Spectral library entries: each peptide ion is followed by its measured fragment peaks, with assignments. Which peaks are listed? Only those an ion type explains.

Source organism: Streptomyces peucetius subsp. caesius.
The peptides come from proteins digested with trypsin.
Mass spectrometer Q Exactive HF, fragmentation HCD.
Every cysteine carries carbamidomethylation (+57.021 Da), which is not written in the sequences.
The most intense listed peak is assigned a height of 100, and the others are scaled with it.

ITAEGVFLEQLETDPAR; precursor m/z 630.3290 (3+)
141.102	3	internal-PA-CO
158.093	4	y1-NH3
169.097	2	internal-PA
173.092	4	internal-TA
175.119	29	y1
187.144	6	a2
197.129	12	b2-H2O
201.087	4	internal-AE
213.086	4	internal-DP
215.141	10	b2
229.130	2	y2-NH3
233.164	9	internal-FL-CO
240.098	9	internal-EQ-H2O
243.132	7	internal-LE
246.155	4	y2
258.109	10	internal-EQ
261.160	6	internal-FL
268.165	4	b3-H2O
286.140	4	internal-EGV
304.166	3	internal-GVF
325.197	4	y3-H2O
326.180	9	y3-NH3
343.209	100	y3
359.159	4	internal-TAEG
371.191	4	internal-LEQ
390.202	4	internal-FLE
454.230	3	b5-H2O
458.235	10	y4
553.294	3	b6-H2O
559.284	19	y5
571.309	8	b6
670.314	5	y6-H2O
688.326	26	y6
700.366	9	b7-H2O
718.375	7	b7
801.410	14	y7
911.459	3	y8-H2O
912.451	5	y8-NH3
929.463	6	y8
1058.513	5	y9
Conf.: very strong, 99%